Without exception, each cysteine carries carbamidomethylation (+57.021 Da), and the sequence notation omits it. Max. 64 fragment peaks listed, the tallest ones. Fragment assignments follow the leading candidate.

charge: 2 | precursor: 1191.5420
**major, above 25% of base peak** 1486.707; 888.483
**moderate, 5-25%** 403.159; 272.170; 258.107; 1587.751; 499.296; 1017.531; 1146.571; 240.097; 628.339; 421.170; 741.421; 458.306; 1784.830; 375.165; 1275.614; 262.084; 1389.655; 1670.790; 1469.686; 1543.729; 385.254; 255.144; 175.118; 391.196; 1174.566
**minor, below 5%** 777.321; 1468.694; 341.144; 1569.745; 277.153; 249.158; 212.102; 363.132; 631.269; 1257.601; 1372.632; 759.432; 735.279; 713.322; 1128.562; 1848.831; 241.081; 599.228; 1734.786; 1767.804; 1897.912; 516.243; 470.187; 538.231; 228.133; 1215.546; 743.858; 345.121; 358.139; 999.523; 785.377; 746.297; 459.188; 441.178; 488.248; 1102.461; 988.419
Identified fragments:
ion	m/z
y1	175.118
y2	272.170
y3	385.254
y4	499.296
y5	628.339
y6	741.421
y7	888.483
y8	1017.531
y9	1146.571
y10	1275.614
y11	1389.655
y12	1486.707
y12^2	743.858
y13	1587.751
y14	1734.786
y15	1848.831
b2	258.107
b3	421.170
y2-17	255.144
y8-18	999.523
y9-18	1128.562
y10-18	1257.601
y11-17	1372.632
y12-18	1468.694
y12-17	1469.686
y13-18	1569.745
y13-18^2	785.377
y14-64	1670.790
y15-64	1784.830
y16-64	1897.912
b2-18	240.097
b2-17	241.081
b3-18	403.159
b4-18	516.243
b5-17	631.269
b6-18	777.321
internal-PN	212.102
internal-LN	228.133
internal-YL-28	249.158
internal-NM[+15.9949]	262.084
internal-YL	277.153
internal-PNE	341.144
internal-NM[+15.9949]T-18	345.121
internal-NM[+15.9949]T	363.132
internal-LNM[+15.9949]	375.165
internal-YLN	391.196
internal-PNEE	470.187
internal-YLNM[+15.9949]	538.231
internal-PNEEE	599.228
internal-PNEEEF	746.297
Rank 1: EQYLNM[+15.9949]TPNEEEFLENLPR
Confidence: very strong
Also possible: n/a
Mods: oxidation on M6
Molecular formula: C103H156N26O37S
Error: -6.3 ppm
Cleavages seen: 17 of 18
Source protein: ATPase AAA-2 domain protein (Fjoh_2583, A5FGR7)
Observed mass: 2381.069 Da
Order taken from the database: E1-Q2

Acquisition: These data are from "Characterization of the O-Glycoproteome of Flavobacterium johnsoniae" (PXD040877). This sample is of Flavobacterium johnsoniae UW101 origin. Recorded for this sample: strain: UW101; material: soluble fraction; extract: SDS-PAGE gel bands, trypsin digest. Digested with trypsin. Instrument | Orbitrap Fusion Lumos.